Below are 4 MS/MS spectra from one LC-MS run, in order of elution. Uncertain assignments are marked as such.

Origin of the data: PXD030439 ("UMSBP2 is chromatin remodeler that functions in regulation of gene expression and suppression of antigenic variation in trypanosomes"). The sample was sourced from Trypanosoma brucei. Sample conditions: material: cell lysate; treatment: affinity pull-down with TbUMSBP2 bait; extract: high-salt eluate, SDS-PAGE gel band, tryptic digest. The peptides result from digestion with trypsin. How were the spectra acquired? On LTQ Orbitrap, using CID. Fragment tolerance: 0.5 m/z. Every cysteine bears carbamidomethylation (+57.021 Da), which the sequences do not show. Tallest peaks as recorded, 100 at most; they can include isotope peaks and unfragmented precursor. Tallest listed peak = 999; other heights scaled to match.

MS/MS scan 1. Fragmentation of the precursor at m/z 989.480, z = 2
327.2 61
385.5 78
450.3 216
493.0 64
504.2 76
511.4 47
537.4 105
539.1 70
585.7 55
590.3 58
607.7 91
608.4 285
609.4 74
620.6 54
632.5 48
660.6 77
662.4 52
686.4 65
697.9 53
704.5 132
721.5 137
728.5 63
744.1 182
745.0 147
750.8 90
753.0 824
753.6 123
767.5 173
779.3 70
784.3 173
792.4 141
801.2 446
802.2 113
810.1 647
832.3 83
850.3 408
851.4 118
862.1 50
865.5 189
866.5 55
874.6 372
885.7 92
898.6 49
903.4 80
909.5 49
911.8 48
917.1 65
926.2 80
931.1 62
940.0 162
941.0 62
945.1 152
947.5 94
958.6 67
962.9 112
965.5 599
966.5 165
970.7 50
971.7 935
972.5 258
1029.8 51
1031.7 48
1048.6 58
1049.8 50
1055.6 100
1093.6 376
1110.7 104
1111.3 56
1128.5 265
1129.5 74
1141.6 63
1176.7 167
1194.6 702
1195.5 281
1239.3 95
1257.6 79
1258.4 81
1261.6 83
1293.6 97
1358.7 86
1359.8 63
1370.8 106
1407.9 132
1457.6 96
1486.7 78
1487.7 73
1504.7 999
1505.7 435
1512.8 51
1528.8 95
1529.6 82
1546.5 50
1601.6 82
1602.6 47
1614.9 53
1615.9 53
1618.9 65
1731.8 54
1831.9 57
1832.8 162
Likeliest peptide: VMENPNVTKDELSASTDK
Estimated probability: 0.99
Other contenders: none found
Organism: Trypanosoma brucei
Fragment ions:
450.3 → y4
608.4 → y6
721.5 → y7
850.3 → y8
965.5 → y9
1093.6 → y10
1194.6 → y11
1293.6 → y12
1407.9 → y13
704.5 → y13++
1504.7 → y14
753.0 → y14++
1618.9 → y15
810.1 → y15++
874.6 → y16++
940.0 → y17++
784.3 → b7
1128.5 → b10
1257.6 → b11
1370.8 → b12
1457.6 → b13
1528.8 → b14
1831.9 → b17
504.2 → y5-NH3
590.3 → y6-H2O
832.3 → y8-H2O
947.5 → y9-H2O
1486.7 → y14-H2O
744.1 → y14-H2O++
865.5 → y16-H2O++
767.5 → b7-NH3
1111.3 → b10-NH3
609.4 → y6 13C
851.4 → y8 13C
966.5 → y9 13C
1129.5 → b10 13C
1195.5 → y11 13C
1505.7 → y14 13C

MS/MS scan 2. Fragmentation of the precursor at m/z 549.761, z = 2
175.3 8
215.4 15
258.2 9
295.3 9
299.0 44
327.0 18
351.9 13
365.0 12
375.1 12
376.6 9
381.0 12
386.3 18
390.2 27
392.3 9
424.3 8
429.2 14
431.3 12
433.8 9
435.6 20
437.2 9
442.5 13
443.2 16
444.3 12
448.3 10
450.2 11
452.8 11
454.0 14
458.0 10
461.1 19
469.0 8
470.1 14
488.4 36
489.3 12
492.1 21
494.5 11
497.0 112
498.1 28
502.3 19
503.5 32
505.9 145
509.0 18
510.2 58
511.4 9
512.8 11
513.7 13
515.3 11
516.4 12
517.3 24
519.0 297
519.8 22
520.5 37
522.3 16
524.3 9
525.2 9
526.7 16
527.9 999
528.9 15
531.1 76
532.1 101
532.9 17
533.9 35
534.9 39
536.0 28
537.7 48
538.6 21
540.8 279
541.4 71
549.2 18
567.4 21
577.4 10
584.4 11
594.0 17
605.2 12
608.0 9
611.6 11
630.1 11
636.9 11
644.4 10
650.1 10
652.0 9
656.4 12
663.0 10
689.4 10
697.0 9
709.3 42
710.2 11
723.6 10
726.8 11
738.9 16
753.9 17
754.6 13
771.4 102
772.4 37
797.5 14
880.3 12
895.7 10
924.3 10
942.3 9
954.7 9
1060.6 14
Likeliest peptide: none found

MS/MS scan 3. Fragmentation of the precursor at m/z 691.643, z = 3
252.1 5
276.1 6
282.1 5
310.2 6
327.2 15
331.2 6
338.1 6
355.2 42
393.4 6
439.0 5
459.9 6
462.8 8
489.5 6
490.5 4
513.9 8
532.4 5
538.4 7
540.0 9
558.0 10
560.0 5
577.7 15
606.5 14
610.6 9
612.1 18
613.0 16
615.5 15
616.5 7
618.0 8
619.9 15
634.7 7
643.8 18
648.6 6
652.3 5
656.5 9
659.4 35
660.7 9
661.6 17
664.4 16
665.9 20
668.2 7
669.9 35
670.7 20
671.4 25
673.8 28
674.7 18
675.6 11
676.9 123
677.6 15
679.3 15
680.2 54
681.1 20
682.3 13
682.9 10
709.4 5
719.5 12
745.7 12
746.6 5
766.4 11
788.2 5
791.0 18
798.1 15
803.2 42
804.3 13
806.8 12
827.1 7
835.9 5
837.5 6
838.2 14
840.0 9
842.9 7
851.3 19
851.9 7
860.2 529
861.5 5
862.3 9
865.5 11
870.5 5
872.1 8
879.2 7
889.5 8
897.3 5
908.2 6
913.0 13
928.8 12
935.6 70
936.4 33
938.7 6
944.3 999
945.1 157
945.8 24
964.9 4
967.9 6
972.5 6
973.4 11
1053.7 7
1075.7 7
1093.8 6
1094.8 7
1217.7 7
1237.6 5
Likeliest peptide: no peptide assigned

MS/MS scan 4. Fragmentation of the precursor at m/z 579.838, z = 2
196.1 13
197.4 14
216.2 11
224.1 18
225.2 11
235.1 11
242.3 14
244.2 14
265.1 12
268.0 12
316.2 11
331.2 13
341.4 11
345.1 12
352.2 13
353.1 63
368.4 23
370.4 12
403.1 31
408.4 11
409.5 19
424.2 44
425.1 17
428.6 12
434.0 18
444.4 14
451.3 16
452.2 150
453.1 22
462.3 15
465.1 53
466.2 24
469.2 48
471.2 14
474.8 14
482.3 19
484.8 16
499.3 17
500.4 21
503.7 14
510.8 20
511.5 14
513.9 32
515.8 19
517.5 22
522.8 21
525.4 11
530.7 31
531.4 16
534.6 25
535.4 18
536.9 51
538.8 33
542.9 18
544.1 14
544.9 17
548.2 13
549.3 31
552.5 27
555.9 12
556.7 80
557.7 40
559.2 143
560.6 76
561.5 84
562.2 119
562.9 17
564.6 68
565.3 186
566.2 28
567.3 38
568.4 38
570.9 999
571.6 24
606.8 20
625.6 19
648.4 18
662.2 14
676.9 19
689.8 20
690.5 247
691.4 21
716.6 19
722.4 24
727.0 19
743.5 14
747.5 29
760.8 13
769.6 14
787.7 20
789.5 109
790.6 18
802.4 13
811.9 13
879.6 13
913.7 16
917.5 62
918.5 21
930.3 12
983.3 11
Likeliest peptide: QLQVLPAFSR
Estimated probability: 0.85
Other contenders: anything else, probability 0.15
Organism: Trypanosoma brucei
Fragment ions:
690.5 → y6
789.5 → y7
917.5 → y8
469.2 → b4
559.2 → y5-H2O
353.1 → b3-NH3
452.2 → b4-NH3
565.3 → b5-NH3
722.4 → a7
570.9 → precursor-H2O++
453.1 → b4-NH3 13C
566.2 → b5-NH3 13C
691.4 → y6 13C
790.6 → y7 13C
918.5 → y8 13C